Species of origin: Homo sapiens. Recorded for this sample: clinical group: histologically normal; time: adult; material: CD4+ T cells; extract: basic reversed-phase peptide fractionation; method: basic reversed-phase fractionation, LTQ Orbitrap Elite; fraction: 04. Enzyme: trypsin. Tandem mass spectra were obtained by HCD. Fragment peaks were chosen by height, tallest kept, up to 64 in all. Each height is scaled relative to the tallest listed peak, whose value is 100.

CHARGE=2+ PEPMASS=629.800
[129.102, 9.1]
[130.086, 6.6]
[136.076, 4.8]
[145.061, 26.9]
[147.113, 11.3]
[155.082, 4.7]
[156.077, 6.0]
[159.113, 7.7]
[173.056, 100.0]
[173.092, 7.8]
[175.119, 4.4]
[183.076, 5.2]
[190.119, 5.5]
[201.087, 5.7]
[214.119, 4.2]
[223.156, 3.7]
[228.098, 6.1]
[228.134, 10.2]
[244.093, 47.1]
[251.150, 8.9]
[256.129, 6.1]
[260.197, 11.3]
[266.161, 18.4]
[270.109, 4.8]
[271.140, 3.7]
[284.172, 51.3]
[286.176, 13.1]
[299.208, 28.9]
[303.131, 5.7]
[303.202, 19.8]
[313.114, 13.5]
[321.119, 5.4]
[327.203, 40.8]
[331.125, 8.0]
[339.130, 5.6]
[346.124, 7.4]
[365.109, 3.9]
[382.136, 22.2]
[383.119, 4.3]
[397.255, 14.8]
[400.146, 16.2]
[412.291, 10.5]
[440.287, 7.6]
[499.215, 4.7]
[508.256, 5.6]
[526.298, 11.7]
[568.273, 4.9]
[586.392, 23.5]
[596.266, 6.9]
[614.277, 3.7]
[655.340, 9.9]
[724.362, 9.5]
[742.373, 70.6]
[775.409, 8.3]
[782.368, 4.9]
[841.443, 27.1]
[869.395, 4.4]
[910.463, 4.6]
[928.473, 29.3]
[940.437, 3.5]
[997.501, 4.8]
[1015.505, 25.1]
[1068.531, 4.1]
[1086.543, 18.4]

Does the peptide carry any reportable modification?
Yes. Modification(s): carbamylation on the N-terminus.

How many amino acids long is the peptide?
It contains 11 residues.

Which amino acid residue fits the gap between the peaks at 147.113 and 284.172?
The match is histidine (H): gap 137.059, residue mass 137.059.

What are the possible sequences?
[+43.0058]-EASSVSEELHK, near certain

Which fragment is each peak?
{"b1": 173.056, "y6": 742.373, "y2": 284.172, "b2": 244.093, "y8": 928.473, "y7": 841.443, "a1": 145.061, "y9": 1015.505, "y2-18": 266.161, "y10": 1086.543, "b4-18": 400.146, "y3": 397.255, "b3-18": 313.114, "y4": 526.298, "y1": 147.113, "y5": 655.340, "y6-18": 724.362, "y1-18": 129.102, "internal-LH": 251.150, "b3": 331.125, "internal-SEE": 346.124, "y1-17": 130.086, "a3": 303.131, "y9^2+": 508.256, "y9-18": 997.501, "b5-18": 499.215, "y8-18": 910.463, "y10-18": 1068.531, "internal-LH-28": 223.156}